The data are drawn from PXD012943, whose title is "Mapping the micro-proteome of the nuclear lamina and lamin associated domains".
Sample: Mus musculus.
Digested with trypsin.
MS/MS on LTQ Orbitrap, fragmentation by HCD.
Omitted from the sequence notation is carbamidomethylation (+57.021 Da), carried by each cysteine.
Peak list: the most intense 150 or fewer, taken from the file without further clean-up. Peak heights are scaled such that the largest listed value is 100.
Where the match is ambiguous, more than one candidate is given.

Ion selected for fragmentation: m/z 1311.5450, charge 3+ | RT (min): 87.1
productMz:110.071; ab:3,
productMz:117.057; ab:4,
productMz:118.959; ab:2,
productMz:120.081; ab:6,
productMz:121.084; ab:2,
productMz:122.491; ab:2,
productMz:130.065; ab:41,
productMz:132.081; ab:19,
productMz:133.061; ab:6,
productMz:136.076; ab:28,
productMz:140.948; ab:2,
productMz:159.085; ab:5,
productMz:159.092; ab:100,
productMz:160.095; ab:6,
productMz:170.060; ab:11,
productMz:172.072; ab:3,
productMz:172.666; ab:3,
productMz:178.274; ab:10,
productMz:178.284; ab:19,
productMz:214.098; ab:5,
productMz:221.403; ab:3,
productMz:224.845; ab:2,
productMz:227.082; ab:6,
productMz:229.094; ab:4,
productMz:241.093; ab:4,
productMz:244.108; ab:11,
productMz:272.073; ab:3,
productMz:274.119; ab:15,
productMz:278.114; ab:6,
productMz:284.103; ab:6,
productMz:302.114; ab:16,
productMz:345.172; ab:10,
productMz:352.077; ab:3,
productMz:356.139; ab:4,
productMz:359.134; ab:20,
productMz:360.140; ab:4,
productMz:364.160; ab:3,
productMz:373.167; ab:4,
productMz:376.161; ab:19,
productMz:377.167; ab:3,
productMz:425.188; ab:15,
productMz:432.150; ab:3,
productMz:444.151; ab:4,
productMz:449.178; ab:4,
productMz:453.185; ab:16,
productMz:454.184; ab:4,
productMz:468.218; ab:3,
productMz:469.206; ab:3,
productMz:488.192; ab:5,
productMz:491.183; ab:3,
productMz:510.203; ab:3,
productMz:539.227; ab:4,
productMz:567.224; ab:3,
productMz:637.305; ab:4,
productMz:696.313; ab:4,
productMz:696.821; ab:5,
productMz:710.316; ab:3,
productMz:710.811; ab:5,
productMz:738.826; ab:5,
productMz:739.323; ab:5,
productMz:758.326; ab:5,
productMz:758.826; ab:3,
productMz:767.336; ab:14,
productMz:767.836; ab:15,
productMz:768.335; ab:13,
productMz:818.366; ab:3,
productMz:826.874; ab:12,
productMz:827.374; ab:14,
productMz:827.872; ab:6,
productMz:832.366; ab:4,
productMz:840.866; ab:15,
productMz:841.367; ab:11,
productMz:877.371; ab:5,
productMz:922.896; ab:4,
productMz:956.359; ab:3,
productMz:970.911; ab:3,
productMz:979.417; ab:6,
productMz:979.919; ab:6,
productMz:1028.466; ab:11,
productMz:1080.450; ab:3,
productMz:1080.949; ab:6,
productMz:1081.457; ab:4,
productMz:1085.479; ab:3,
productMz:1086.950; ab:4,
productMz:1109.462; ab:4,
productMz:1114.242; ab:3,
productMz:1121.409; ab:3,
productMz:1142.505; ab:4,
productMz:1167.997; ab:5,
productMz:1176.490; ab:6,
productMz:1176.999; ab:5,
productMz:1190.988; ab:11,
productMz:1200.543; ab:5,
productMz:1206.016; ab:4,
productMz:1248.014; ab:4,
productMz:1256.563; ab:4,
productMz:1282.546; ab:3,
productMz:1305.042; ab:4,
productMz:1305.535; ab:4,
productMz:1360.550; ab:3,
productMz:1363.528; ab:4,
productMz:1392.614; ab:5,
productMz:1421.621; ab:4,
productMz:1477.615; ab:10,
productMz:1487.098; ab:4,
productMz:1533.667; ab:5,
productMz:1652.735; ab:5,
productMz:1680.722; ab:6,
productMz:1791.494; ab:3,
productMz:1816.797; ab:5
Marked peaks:
133.061,y1+
376.161,y3+
453.185,b6+
510.203,b7+
567.224,b8+
1028.466,b12+
1085.479,b13+
1142.505,b14+
1256.563,b16+
710.316,b17++
738.826,b18++
1533.667,b19+
767.336,b19++
1680.722,b20+
840.866,b20++
979.417,b22++
1080.450,b24++
172.072,y2-H2O+
359.134,y3-NH3+
758.326,y6-H2O+
241.093,b4-H2O+
832.366,b20-NH3++
970.911,b22-NH3++
1477.615,b32-H2O++
425.188,a6+
1652.735,a20+
229.094,GGN internal
244.108,WG internal
274.119,DW-CO internal
278.114,YN internal
302.114,DW internal
345.172,WW-CO internal
373.167,WW internal
449.178,GNYN internal
488.192,DWW internal
110.071,Imm-H
120.081,Imm-F
136.076,Imm-Y
159.092,Imm-W
160.095,Imm-W iso1
360.140,y3-NH3+ iso1
377.167,y3+ iso1
454.184,b6+ iso1
710.811,b17++ iso1
739.323,b18++ iso1
767.836,b19++ iso1
768.335,b19++ iso2
841.367,b20++ iso1
979.919,b22++ iso1
1080.949,b24++ iso1
1081.457,b24++ iso2
Candidate: SGGGGHGGSR[Methyl]GFGGGGYGGFYNSDGYGGNYNSQGVDWWGN 0.35